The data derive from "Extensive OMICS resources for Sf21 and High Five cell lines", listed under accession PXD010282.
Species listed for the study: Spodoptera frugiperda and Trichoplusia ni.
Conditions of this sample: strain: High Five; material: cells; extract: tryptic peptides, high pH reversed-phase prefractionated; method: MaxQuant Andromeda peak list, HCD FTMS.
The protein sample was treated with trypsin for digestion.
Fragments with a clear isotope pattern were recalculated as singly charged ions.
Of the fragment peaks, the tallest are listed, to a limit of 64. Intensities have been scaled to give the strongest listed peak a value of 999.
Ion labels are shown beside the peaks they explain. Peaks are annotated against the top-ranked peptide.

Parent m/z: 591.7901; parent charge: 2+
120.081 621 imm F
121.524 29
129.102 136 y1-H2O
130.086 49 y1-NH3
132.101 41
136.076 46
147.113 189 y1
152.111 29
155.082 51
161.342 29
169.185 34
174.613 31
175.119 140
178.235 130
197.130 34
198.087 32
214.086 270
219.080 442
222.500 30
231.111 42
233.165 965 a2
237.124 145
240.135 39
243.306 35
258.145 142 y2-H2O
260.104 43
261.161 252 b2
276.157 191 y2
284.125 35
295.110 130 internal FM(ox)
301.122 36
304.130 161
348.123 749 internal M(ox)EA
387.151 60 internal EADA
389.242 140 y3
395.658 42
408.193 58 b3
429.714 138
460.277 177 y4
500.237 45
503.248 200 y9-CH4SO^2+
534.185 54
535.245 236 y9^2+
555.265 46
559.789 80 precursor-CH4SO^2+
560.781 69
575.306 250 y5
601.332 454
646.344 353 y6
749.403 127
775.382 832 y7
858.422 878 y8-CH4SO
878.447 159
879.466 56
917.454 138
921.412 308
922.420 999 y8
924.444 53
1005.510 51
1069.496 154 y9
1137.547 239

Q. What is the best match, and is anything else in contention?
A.
* LFM(ox)EADAIEK (almost certain, 99%)

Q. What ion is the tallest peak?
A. It is y8 at m/z 922.420: the last 8 residues (MEADAIEK), charge 1+.

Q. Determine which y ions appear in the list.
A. y1, y2, y3, y4, y5, y6, y7, y8 and y9.

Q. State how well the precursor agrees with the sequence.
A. Calculated m/z: 591.7892; error: +1.5 ppm.